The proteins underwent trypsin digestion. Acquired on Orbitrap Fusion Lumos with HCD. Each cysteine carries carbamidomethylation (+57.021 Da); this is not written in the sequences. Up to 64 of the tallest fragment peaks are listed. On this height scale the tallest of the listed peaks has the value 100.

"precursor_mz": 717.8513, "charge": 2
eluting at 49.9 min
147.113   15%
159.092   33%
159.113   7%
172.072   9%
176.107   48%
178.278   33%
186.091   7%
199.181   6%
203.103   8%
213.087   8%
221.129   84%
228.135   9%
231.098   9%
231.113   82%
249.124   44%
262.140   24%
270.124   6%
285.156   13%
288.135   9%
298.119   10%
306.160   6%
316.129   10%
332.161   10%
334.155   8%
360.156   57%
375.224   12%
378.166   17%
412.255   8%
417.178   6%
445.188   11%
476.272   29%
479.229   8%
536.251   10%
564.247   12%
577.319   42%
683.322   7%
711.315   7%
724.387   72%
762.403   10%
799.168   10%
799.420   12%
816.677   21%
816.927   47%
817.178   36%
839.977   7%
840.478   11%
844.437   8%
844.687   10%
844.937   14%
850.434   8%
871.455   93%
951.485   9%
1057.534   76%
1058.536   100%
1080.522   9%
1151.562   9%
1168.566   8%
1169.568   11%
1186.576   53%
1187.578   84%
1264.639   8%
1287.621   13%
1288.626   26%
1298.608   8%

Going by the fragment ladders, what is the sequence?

Precursor at m/z 717.8513 and 2+, hence neutral mass 1433.688 Da.

y-ion ladder, read starting at the C-terminus, from H2O plus a proton (19.018):
y1 147.113: +128.095 = K
y2 262.140: +115.027 = D
y3 375.224: +113.084 = L/I
y4 476.272: +101.048 = T
y5 577.319: +101.047 = T
y6 724.387: +147.068 = F
y7 871.455: +147.068 = F
y8 1057.534: +186.079 = W
y9 1186.576: +129.042 = E
y10 1287.621: +101.045 = T
Last y ion to MH+: 147.07 = F

b ions in order from the N-terminus, measured from a proton (1.007):
b2 249.124: +248.117 = maybe F + T; order not shown
b3 378.166: +129.042 = E
b4 564.247: +186.081 = W
b5 711.315: +147.068 = F

Peptide match FTEWFFTTIDK; calc. mass 1433.687 Da. Telling L from I takes more than these masses.

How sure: confident, 99%
Explained peaks: 147.113: y1, 262.140: y2, 375.224: y3, 476.272: y4, 577.319: y5, 724.387: y6, 871.455: y7, 1057.534: y8, 1186.576: y9, 1287.621: y10, 249.124: b2, 378.166: b3, 564.247: b4, 711.315: b5, 1168.566: y9-H2O, 231.113: b2-H2O, 360.156: b3-H2O, 221.129: a2, 536.251: a4, 683.322: a5, 203.103: int(TT), 213.087: int(TE-H2O), 231.098: int(TE), 288.135: int(EW-CO), 298.119: int(EW-H2O), 306.160: int(WF-CO), 316.129: int(EW), 334.155: int(WF), 417.178: int(TEW), 159.092: W immonium, 1058.536: y8 13C, 1169.568: y9-H2O 13C